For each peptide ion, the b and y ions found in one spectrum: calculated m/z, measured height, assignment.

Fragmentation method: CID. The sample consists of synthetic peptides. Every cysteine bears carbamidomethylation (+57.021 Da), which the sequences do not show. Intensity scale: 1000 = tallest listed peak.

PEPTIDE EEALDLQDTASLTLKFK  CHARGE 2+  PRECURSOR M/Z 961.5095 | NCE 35
-----
    294.181 (83) (y2)
    330.130 (83) (b3)
    422.276 (167) (y3)
    443.214 (42) (b4)
    535.360 (167) (y4)
    558.241 (167) (b5)
    626.351 (125) (y11++)
    636.408 (417) (y5)
    671.325 (125) (b6)
    682.893 (458) (y12++)
    740.406 (542) (y13++)
    749.492 (208) (y6)
    796.948 (417) (y14++)
    799.383 (83) (b7)
    814.923 (42) (b15++)
    832.467 (792) (y15++)
    836.524 (417) (y7)
    888.457 (83) (b16++)
    896.988 (417) (y16++)
    907.561 (625) (y8)
    914.410 (250) (b8)
    1008.609 (1000) (y9)
    1015.458 (83) (b9)
    1086.495 (83) (b10)
    1123.636 (1000) (y10)
    1173.527 (42) (b11)
    1251.694 (875) (y11)
    1286.611 (42) (b12)
    1364.778 (833) (y12)
    1387.659 (83) (b13)
    1479.805 (625) (y13)
    1500.743 (83) (b14)
    1592.889 (83) (y14)
    1775.906 (125) (b16)
-----

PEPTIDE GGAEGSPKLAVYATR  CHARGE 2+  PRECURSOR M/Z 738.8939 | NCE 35
-----
    276.167 (20) (y2)
    315.130 (10) (b4)
    342.669 (20) (b8++)
    347.204 (50) (y3)
    372.151 (10) (b5)
    434.730 (10) (b10++)
    459.183 (70) (b6)
    461.279 (30) (y8++)
    510.267 (290) (y4)
    553.322 (70) (y10++)
    556.236 (20) (b7)
    565.796 (30) (b12++)
    581.833 (150) (y11++)
    609.336 (170) (y5)
    646.354 (120) (y12++)
    651.838 (20) (b14++)
    680.373 (340) (y6)
    681.872 (160) (y13++)
    684.331 (90) (b8)
    710.383 (130) (y14++)
    793.457 (300) (y7)
    797.415 (90) (b9)
    868.452 (60) (b10)
    921.552 (70) (y8)
    967.521 (80) (b11)
    1018.604 (1000) (y9)
    1105.636 (70) (y10)
    1130.584 (40) (b12)
    1162.658 (140) (y11)
    1201.621 (20) (b13)
    1291.700 (20) (y12)
    1302.669 (30) (b14)
-----

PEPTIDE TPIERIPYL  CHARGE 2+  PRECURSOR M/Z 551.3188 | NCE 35
-----
    199.108 (100) (b2)
    295.165 (70) (y2)
    312.192 (110) (b3)
    355.713 (40) (b6++)
    392.218 (700) (y3)
    395.727 (50) (y6++)
    404.240 (210) (b7++)
    441.234 (70) (b4)
    452.269 (280) (y7++)
    485.771 (940) (b8++)
    500.795 (990) (y8++)
    505.302 (100) (y4)
    597.336 (140) (b5)
    661.403 (190) (y5)
    710.420 (1000) (b6)
    790.446 (380) (y6)
    807.472 (20) (b7)
    903.530 (420) (y7)
    970.536 (130) (b8)
    1000.583 (30) (y8)
-----

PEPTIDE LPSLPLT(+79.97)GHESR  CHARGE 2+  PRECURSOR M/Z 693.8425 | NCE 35
-----
    211.144 (20) (b2)
    262.151 (100) (y2)
    298.176 (150) (b3)
    383.648 (200) (y6++)
    391.194 (70) (y3)
    411.260 (190) (b4)
    440.190 (230) (y7++)
    488.716 (320) (y8++)
    508.313 (30) (b5)
    528.253 (60) (y4)
    545.258 (150) (y9++)
    563.271 (40) (b10++)
    585.274 (300) (y5)
    588.774 (1000) (y10++)
    606.787 (30) (b11++)
    621.397 (80) (b6)
    637.300 (340) (y11++)
    766.288 (40) (y6)
    802.411 (90) (b7)
    879.372 (190) (y7)
    976.425 (610) (y8)
    996.491 (40) (b9)
    1089.509 (60) (y9)
    1125.534 (60) (b10)
    1176.541 (50) (y10)
    1212.566 (10) (b11)
-----

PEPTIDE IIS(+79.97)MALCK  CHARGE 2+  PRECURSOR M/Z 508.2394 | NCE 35
-----
    147.113 (30) (y1)
    227.175 (210) (b2)
    246.136 (20) (y4++)
    307.143 (80) (y2)
    311.656 (10) (y5++)
    394.174 (140) (b3)
    395.155 (50) (y6++)
    420.228 (130) (y3)
    451.697 (200) (y7++)
    491.265 (320) (y4)
    525.214 (10) (b4)
    596.251 (80) (b5)
    622.305 (110) (y5)
    709.335 (10) (b6)
    789.303 (1000) (y6)
    869.366 (30) (b7)
    902.388 (60) (y7)
-----

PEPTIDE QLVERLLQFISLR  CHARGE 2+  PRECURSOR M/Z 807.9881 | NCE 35
-----
    375.235 (250) (y3)
    488.319 (125) (y4)
    564.332 (250) (b9++)
    573.361 (1000) (y9++)
    635.388 (375) (y5)
    743.959 (250) (y12++)
    763.446 (500) (y6)
    852.530 (250) (b7)
    876.530 (500) (y7)
    980.589 (375) (b8)
    989.614 (750) (y8)
    1127.657 (250) (b9)
    1240.741 (375) (b10)
    1440.857 (375) (b12)
-----

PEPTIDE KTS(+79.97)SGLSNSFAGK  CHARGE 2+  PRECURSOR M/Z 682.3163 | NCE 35
-----
    204.134 (80) (y2)
    230.150 (80) (b2)
    275.171 (100) (y3)
    355.677 (10) (y7++)
    371.163 (20) (b7++)
    397.148 (40) (b3)
    422.240 (90) (y4)
    440.730 (30) (y9++)
    484.180 (10) (b4)
    509.272 (110) (y5)
    541.202 (40) (b5)
    545.234 (30) (b10++)
    567.745 (30) (y11++)
    580.753 (30) (b11++)
    609.264 (40) (b12++)
    618.269 (140) (y12++)
    623.315 (210) (y6)
    654.286 (1000) (b6)
    710.347 (240) (y7)
    741.318 (20) (b7)
    823.431 (40) (y8)
    855.361 (60) (b8)
    880.452 (180) (y9)
    942.393 (30) (b9)
    967.484 (600) (y10)
    1089.461 (80) (b10)
    1134.483 (160) (y11)
    1160.498 (120) (b11)
    1217.520 (60) (b12)
    1235.530 (130) (y12)
-----

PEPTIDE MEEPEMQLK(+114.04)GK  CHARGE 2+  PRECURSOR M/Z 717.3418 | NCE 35
-----
    204.134 (20) (y2)
    261.090 (180) (b2)
    390.133 (280) (b3)
    446.272 (150) (y3)
    474.253 (10) (y7++)
    487.186 (20) (b4)
    522.779 (560) (y8++)
    559.356 (160) (y4)
    587.300 (130) (y9++)
    616.228 (50) (b5)
    644.289 (10) (b10++)
    651.822 (60) (y10++)
    687.415 (150) (y5)
    747.269 (40) (b6)
    818.455 (150) (y6)
    875.327 (60) (b7)
    947.498 (40) (y7)
    988.411 (80) (b8)
    1044.551 (1000) (y8)
    1173.593 (130) (y9)
    1230.549 (110) (b9)
    1287.571 (20) (b10)
    1302.636 (20) (y10)
-----

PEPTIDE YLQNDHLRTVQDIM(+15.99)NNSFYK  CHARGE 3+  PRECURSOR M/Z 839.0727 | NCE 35
-----
    277.155 (77) (b2)
    310.176 (154) (y2)
    329.663 (26) (y5++)
    405.213 (77) (b3)
    457.245 (77) (y3)
    460.203 (51) (y7++)
    516.745 (26) (y8++)
    519.256 (26) (b4)
    520.767 (128) (b8++)
    544.277 (128) (y4)
    571.291 (205) (b9++)
    574.258 (26) (y9++)
    620.825 (564) (b10++)
    634.283 (154) (b5)
    638.287 (128) (y10++)
    658.320 (128) (y5)
    684.855 (461) (b11++)
    687.822 (51) (y11++)
    738.345 (103) (y12++)
    742.368 (897) (b12++)
    771.342 (154) (b6)
    772.362 (333) (y6)
    798.910 (539) (b13++)
    816.396 (333) (y13++)
    872.428 (461) (b14++)
    884.426 (282) (b7)
    919.398 (461) (y7)
    929.449 (77) (b15++)
    941.467 (744) (y15++)
    986.471 (128) (b16++)
    998.981 (333) (y16++)
    1029.987 (154) (b17++)
    1032.482 (461) (y8)
    1040.527 (77) (b8)
    1056.002 (1000) (y17++)
    1103.521 (487) (b18++)
    1120.032 (410) (y18++)
    1141.575 (26) (b9)
    1147.509 (359) (y9)
    1176.574 (256) (y19++)
    1185.053 (179) (b19++)
    1240.643 (154) (b10)
    1275.567 (385) (y10)
    1368.702 (51) (b11)
    1374.636 (51) (y11)
    1475.683 (77) (y12)
    1483.729 (51) (b12)
-----

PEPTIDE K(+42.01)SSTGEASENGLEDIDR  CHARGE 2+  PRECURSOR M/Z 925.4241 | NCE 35
-----
    290.146 (90) (y2)
    345.177 (60) (b3)
    403.230 (170) (y3)
    446.225 (70) (b4)
    503.246 (20) (b5)
    518.257 (360) (y4)
    574.265 (10) (y10++)
    602.278 (20) (b12++)
    632.289 (170) (b6)
    647.299 (440) (y5)
    666.799 (20) (b13++)
    674.305 (10) (y12++)
    702.815 (10) (y13++)
    703.326 (170) (b7)
    753.339 (30) (y14++)
    760.384 (150) (y6)
    790.358 (70) (b8)
    796.855 (100) (y15++)
    817.405 (550) (y7)
    838.368 (10) (b16++)
    840.371 (40) (y16++)
    931.448 (220) (y8)
    1033.443 (170) (b10)
    1060.491 (370) (y9)
    1090.465 (40) (b11)
    1147.523 (1000) (y10)
    1203.549 (110) (b12)
    1218.560 (810) (y11)
    1332.591 (170) (b13)
    1347.602 (190) (y12)
    1404.624 (480) (y13)
    1447.618 (150) (b14)
    1505.671 (230) (y14)
    1560.702 (90) (b15)
    1592.703 (240) (y15)
    1675.729 (130) (b16)
    1679.735 (40) (y16)
-----